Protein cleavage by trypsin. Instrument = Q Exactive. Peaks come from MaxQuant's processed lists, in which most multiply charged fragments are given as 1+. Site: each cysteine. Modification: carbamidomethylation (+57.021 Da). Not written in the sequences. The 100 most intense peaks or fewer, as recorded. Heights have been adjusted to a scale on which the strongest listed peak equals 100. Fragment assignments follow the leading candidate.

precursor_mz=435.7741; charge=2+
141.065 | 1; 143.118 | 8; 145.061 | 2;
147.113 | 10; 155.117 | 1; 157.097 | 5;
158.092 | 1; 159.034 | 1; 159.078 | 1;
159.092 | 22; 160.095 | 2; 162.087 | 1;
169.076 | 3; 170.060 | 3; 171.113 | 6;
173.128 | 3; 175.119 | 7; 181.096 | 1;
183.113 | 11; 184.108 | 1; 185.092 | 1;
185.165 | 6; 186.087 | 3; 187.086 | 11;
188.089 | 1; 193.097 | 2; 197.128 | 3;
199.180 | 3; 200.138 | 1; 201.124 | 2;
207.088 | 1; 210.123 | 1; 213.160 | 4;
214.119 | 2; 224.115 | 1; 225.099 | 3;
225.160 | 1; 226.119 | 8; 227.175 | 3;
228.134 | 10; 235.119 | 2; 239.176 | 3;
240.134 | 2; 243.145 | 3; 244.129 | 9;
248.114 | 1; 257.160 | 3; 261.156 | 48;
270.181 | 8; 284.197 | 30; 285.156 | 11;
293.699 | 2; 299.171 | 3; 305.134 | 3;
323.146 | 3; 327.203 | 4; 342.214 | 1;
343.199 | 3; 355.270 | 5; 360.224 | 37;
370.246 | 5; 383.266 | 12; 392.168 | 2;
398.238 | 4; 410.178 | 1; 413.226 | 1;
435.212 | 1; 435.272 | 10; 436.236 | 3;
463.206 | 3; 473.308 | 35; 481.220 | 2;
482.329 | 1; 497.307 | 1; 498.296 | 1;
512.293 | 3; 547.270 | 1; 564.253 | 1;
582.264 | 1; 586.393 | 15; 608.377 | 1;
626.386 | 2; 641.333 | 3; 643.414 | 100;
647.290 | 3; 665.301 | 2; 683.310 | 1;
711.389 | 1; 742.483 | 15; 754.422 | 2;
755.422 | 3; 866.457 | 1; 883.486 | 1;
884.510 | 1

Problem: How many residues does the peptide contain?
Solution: 9 residues long.

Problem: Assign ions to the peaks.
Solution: 143.118 internal AV-CO, 147.113 y1, 157.097 internal VG, 171.113 internal AV, 185.165 internal IV-CO, 199.180 internal II-CO, 200.138 a3, 210.123 b3-H2O, 213.160 internal IV, 214.119 internal VN, 227.175 internal II, 228.134 b3, 243.145 y2-H2O, 244.129 y2-NH3, 257.160 a4, 261.156 y2, 270.181 internal VGI, 284.197 internal GII, 285.156 b4, 293.699 y5^2, 327.203 internal IVN, 342.214 y3-H2O, 343.199 y3-NH3, 360.224 y3, 370.246 a5, 383.266 internal VGII, 398.238 b5, 473.308 y4, 586.393 y5, 626.386 y6-NH3, 643.414 y6, 742.483 y7

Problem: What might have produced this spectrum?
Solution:
* GAVGIIVNK - 99%

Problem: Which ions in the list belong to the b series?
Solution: b3, b4 and b5.

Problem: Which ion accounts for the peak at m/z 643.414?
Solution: Assignment for m/z 643.414: y6, i.e. the last 6 residues (GIIVNK), charge 1+.